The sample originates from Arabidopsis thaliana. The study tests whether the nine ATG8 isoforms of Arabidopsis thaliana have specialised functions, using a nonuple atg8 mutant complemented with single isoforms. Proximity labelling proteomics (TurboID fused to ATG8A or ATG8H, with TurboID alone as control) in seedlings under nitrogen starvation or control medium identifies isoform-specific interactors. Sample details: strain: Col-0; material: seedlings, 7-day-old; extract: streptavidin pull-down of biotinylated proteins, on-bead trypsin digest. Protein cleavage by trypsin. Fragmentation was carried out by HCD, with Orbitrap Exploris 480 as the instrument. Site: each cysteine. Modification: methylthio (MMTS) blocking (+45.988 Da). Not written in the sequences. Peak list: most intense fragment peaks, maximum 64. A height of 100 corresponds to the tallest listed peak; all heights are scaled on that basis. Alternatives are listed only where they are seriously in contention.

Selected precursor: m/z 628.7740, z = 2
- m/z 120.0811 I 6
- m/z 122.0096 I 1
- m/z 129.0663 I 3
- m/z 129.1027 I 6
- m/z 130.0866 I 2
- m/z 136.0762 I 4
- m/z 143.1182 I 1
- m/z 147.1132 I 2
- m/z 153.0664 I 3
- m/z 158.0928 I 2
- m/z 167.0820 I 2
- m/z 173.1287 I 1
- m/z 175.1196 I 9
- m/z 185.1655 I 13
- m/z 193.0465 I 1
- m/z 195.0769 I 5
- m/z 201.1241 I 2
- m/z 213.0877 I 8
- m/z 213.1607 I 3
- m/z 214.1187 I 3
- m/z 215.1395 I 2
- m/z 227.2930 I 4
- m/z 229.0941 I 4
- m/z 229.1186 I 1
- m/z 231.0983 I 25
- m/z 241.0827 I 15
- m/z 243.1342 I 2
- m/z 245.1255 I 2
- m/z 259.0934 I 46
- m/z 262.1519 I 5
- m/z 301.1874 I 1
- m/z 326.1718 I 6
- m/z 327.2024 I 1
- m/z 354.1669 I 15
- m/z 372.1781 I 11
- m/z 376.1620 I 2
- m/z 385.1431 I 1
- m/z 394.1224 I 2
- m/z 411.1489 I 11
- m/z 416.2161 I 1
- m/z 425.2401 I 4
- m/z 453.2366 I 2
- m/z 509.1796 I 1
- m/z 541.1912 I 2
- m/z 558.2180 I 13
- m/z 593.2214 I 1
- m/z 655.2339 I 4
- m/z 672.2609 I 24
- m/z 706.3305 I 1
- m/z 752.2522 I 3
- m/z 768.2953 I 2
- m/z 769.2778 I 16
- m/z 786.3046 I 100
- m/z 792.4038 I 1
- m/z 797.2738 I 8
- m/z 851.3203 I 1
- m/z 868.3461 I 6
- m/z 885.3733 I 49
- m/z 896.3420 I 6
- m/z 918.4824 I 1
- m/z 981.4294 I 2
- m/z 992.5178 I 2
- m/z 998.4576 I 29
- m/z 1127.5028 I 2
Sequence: EELVNNFCSR
Confidence: almost certain, 99%
Chemical formula: C51H81N15O18S2 | Mass error: +0.7 ppm | Neutral mass: 1255.533 Da | Residues the ladder does not order: none
Identified fragments: {"y(1)": 175.1196, "y(2)": 262.1519, "y(3)": 411.1489, "y(4)": 558.2180, "y(5)": 672.2609, "y(6)": 786.3046, "y(7)": 885.3733, "y(8)": 998.4576, "y(9)": 1127.5028, "b(2)": 259.0934, "b(3)": 372.1781, "y(1)-NH3": 158.0928, "y(2)-NH3": 245.1255, "y(3)-NH3": 394.1224, "y(4)-NH3": 541.1912, "y(5)-NH3": 655.2339, "y(6)-H2O": 768.2953, "y(6)-NH3": 769.2778, "y(6)-NH3 2+": 385.1431, "y(7)-NH3": 868.3461, "y(8)-NH3": 981.4294, "b(2)-H2O": 241.0827, "b(3)-H2O": 354.1669, "b(4)-H2O": 453.2366, "a(2)": 231.0983, "internal LV-CO": 185.1655, "internal LV": 213.1607, "internal VN": 214.1187, "internal EL-CO": 215.1395, "internal NN": 229.0941, "internal EL": 243.1342, "internal LVN": 327.2024, "internal NNF": 376.1620, "imm F": 120.0811}